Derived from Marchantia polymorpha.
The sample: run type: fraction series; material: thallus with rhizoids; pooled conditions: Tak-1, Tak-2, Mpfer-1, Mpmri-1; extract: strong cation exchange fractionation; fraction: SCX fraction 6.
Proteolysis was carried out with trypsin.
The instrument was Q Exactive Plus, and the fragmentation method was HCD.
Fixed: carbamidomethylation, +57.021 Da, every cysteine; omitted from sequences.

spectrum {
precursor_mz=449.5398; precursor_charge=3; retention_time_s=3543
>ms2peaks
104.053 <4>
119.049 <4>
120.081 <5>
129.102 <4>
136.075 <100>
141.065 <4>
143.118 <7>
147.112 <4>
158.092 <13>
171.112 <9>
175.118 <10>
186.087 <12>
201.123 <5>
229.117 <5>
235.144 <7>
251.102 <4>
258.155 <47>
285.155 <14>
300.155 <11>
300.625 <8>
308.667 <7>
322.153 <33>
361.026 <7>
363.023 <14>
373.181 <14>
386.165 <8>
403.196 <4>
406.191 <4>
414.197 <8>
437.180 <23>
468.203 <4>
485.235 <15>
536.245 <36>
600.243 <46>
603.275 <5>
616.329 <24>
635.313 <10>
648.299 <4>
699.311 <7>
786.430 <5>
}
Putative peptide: NAVEAYVYDM[Oxidation]R
P(correct): 99%
Modifications: oxidation on M10 | Elemental formula: C58H87N15O20S | Calculated mass: 1345.5973 Da | Mass error: +0.2 ppm | Observed mass: 1345.598 Da
Assignments: imm(M) at 104.053; imm(Y) at 136.075; int AV-CO at 143.118; a2 at 158.092; int AV at 171.112; y1 at 175.118; b2 at 186.087; int VE-CO at 201.123; int VE at 229.117; y2-CH4SO at 258.155; b3 at 285.155; int AVE at 300.155; y4^2 at 300.625; y2 at 322.153; y3-CH4SO at 373.181; b4 at 414.197; y3 at 437.180; b5-NH3 at 468.203; b5 at 485.235; y4-CH4SO at 536.245; y4 at 600.243; y5-CH4SO at 635.313; b6 at 648.299; y5 at 699.311